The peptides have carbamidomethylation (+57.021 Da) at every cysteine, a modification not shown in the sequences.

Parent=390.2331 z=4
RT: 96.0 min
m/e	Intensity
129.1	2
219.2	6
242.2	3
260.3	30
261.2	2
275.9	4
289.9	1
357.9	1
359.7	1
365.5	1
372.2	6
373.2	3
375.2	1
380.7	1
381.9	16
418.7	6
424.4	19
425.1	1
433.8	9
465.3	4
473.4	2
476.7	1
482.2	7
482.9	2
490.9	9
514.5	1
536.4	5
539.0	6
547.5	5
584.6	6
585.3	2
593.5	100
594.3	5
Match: IHTLIEHLNNILK
Certainty: confident
Molecular formula: C71H120N20O19
Precursor mass error: -0.4 ppm
Backbone bonds with an ion: 5 of 12
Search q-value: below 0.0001
Neutral mass: 1556.903 Da
Residues the ladder does not order: I1-L4, E6-N9, L12-K13
Peak labels: 593.5 b10 2+, 260.3 y2, 433.8 b11 3+, 490.9 y8 2+, 547.5 y9 2+, 536.4 b9 2+, 465.3 b4, 242.2 y2-H2O

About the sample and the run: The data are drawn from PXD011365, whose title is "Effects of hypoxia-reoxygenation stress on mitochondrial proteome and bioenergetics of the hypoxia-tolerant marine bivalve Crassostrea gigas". The origin of the sample is Magallana gigas. The sample: material: gill mitochondria; extract: phosphoprotein-enriched mitochondrial proteins. Cleavage enzyme: trypsin. Fragmentation by CID. MS2 resolution: low (0.5 m/z tolerance).